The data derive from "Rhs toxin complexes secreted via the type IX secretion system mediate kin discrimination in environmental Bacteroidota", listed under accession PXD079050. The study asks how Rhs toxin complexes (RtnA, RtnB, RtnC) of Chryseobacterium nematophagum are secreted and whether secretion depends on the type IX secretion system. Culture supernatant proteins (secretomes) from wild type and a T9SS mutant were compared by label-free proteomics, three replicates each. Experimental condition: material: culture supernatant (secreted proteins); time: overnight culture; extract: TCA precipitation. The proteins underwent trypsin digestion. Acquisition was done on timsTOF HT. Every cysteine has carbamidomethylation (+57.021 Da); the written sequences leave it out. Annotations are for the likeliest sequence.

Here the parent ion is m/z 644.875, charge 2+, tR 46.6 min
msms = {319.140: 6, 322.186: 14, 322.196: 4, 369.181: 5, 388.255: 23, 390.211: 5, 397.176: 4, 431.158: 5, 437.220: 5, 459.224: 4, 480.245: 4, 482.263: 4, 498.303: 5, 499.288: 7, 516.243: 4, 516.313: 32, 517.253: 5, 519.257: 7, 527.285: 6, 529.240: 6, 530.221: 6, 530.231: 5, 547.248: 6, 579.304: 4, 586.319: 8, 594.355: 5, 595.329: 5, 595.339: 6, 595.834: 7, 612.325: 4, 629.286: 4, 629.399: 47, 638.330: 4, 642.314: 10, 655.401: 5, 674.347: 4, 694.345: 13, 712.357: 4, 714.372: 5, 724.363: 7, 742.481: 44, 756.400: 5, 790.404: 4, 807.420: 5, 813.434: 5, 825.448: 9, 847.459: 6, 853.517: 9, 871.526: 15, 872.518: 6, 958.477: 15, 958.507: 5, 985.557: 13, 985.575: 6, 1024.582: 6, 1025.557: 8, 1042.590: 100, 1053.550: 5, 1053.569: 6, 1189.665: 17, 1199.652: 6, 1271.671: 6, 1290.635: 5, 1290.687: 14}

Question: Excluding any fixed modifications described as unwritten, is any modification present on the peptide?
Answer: Modifications to report: none.

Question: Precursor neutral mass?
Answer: Mass (neutral) 1287.735 Da, computed as (m/z − 1.00728) × 2.

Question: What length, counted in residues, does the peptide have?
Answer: It contains 12 residues.

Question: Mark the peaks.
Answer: y4 = 388.255, y5 = 516.313, y6 = 629.399, y7 = 742.481, y8 = 871.526, y9 = 985.575, y10 = 1042.590, y11 = 1189.665, y11^2 = 595.329, b5 = 547.248, b9 = 958.507, y5-17 = 499.288, y8-18 = 853.517, y10-18 = 1024.582, y10-17 = 1025.557, y11-18^2 = 586.319, b5-18 = 529.240, b5-17 = 530.221, b7-17 = 756.400, b10-18 = 1053.569, a5 = 519.257, internal FGN = 319.140

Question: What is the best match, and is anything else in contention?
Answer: VFGNELLQGIAK
P(correct): 90%